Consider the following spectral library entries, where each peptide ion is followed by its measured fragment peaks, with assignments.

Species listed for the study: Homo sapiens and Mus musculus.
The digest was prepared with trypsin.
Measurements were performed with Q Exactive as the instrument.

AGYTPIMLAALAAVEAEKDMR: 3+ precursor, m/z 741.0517
171.112   0.13 int(AV)
175.119   0.22 y1
183.149   0.65 int(PI-28)
199.107   0.18 int(TP)
211.144   0.62 int(PI)
237.123   0.17 int(YT-28)
247.108   0.14 int(YT-18)
256.165   0.13 int(LAA)
265.118   0.38 int(YT)
292.129   0.61 b3
306.159   1.00 y2
322.139   0.18 int(GYT)
342.184   0.51 int(PIM)
347.170   0.14
365.181   0.13 a4
375.165   0.23 b4-18
387.206   0.15 int(MLAA)
393.176   0.50 b4
455.268   0.25 int(PIML)
526.306   0.26 int(PIMLA)
597.343   0.40 int(PIMLAA)
610.660   0.18
652.339   0.13 y12^2+
678.320   0.14 y5
687.855   0.24 y13^2+
710.428   0.18
744.398   0.27 y14^2+
749.359   0.27 y6
781.465   0.13
809.918   0.43 y15^2+
878.403   0.47 y7
914.987   0.55 y17^2+
977.471   0.37 y8
1048.508   0.67 y9
1057.474   0.13
1119.545   0.80 y10
1232.632   0.39 y11
1303.667   0.43 y12
1374.705   0.33 y13
1487.784   0.14 y14
How sure: 99%

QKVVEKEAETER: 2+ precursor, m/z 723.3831
108.657   0.03
129.103   0.17
152.562   0.03
161.245   0.03
175.119   0.08 y1
239.150   0.23 b2-18
240.134   0.18 b2-17
257.160   0.05 b2
263.188   0.03
321.193   0.04
338.219   0.06 b3-18
339.204   0.06 b3-17
356.229   0.16 b3
405.212   0.07 y3
563.720   0.04
595.310   0.05 y10^2+
605.289   0.09 y5
606.276   0.04
705.864   0.06
714.378   0.52 precursor-18^2+
714.874   1.00 precursor-17^2+
715.259   0.03
734.330   0.17 y6
862.426   0.18 y7
991.482   0.22
992.463   0.08
1090.536   0.30 y9
1189.601   0.25 y10
How sure: 99%

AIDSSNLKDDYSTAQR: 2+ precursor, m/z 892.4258
129.102   0.30
157.133   0.59 a2
175.119   0.56 y1
185.128   0.29 b2
300.156   0.28 b3
303.177   0.15 y2
374.214   0.16 y3
475.262   0.16 y4
562.293   0.29 y5
571.239   0.12 b6-17
588.263   0.22 b6
655.824   0.11 y11^2+
656.323   0.15 y11^2+ M+1
699.332   0.15 y12^2+
701.345   0.16 b7
725.359   0.52 y6
737.402   0.12
742.852   0.45 y13^2+
743.353   0.48 y13^2+ M+1
792.365   0.11
800.367   0.34 y14^2+
800.866   0.41 y14^2+ M+1
812.391   0.12
840.387   0.25 y7
857.413   0.10
874.478   0.37
875.464   0.23
883.417   0.31 precursor-18^2+
883.927   0.44 precursor-18^2+ M+1
884.412   0.31
944.461   0.12 b9
955.410   1.00 y8
958.529   0.16
1059.502   0.13 b10
1083.507   1.00 y9
1196.598   0.37 y10
1310.630   0.19 y11
1311.643   0.22 y11 M+1
1397.667   0.21 y12
1599.730   0.19 y14
How sure: 99%

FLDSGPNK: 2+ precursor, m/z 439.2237
70.066   0.12 imm(P)
72.081   0.28
74.061   0.02
84.045   0.05
84.081   0.07 imm(K-17)
86.097   0.39 imm(L/I)
87.056   0.03 imm(N)
102.055   0.05
104.053   0.02
110.071   0.07
120.081   1.00 imm(F)
129.102   0.12 y1-18
130.086   0.03 y1-17
147.076   0.02
147.112   0.06 y1
159.112   0.03
173.128   0.02
175.071   0.02 int(DS-28)
175.119   0.03
187.107   0.02
201.123   0.02 int(LD-28)
203.066   0.02 int(DS)
212.103   0.03 int(PN)
229.118   0.02 int(LD)
230.077   0.02
233.164   0.50 a2
261.159   0.08 b2
341.181   0.02 y3-17
358.207   0.07 y3
366.190   0.02
398.201   0.02 y4-17
407.709   0.07
415.229   0.07 y4
502.261   0.14 y5
527.296   0.02
599.278   0.03 b6-18
600.261   0.02 y6-17
617.288   0.37 b6
712.353   0.02 y7-18
730.371   0.08 y7
How sure: 99%

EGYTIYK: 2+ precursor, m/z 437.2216
74.061   0.08 imm(T)
84.045   0.14 imm(E-18)
84.081   0.13 imm(K-17)
86.097   0.13 imm(L/I)
101.108   0.02 imm(K)
102.055   0.10 a1
129.102   0.19 y1-18
130.086   0.16 y1-17
136.076   1.00 imm(Y)
141.066   0.05
147.113   0.44 y1
159.076   0.02 a2
169.061   0.14 b2-18
187.071   0.02 b2
187.144   0.06 int(TI-28)
193.097   0.04
215.139   0.06 int(TI)
237.123   0.09 int(YT-28)
247.108   0.05 int(YT-18)
249.160   0.06 int(IY-28)
265.118   0.05 int(YT)
277.155   0.02 int(IY)
292.165   0.07 y2-18
293.146   0.02 y2-17
304.129   0.13
310.176   0.68 y2
322.140   0.02 a3
332.124   0.08 b3-18
360.190   0.02 int(YTI-18)
363.695   0.04 y6-18^2+
378.202   0.02 int(YTI)
405.177   0.03
415.161   0.21
419.211   0.02
423.260   0.19 y3
433.172   0.17 b4-18
500.251   0.07
524.308   0.22 y4
687.370   0.03 y5
744.394   0.02 y6
How sure: 99%